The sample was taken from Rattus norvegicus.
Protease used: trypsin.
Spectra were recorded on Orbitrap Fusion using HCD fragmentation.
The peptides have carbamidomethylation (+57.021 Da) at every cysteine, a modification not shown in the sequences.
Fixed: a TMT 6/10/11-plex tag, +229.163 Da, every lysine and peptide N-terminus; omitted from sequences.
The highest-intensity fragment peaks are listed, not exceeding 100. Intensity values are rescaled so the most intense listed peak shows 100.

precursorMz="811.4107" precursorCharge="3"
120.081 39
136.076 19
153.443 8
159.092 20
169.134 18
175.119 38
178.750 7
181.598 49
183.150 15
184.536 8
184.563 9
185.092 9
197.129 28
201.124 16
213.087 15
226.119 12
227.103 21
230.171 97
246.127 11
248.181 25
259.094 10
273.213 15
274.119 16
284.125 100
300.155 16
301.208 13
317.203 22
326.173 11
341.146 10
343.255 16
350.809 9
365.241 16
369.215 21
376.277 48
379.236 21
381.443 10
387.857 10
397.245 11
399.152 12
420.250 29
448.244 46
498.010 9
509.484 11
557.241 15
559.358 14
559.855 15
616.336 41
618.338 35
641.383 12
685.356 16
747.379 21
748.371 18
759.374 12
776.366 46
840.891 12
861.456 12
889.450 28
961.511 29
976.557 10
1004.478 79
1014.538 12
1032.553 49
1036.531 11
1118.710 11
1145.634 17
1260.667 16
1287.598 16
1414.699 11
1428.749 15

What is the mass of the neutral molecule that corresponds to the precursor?
2431.210 Da, which is the difference m/z − 1.00728 multiplied by 3.

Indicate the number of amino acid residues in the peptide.
20 residues in total.

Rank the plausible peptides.
SMPACLDPADIATLEGISWR
Confidence: very high

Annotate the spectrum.
284.125 → internal-DPA
230.171 → intact tag
1004.478 → b7
1032.553 → y9
448.244 → b2
776.366 → b5
616.336 → b4
175.119 → y1
618.338 → y5
420.250 → a2
961.511 → y8
889.450 → b6
317.203 → b1
747.379 → y6
159.092 → immonium W
748.371 → a5
1145.634 → y10
1260.667 → y11
300.155 → internal-ADI
1287.598 → b10
557.241 → internal-PACLD
1428.749 → y13
399.152 → internal-DPAD
1014.538 → y9-H2O
861.456 → a6
326.173 → internal-LDP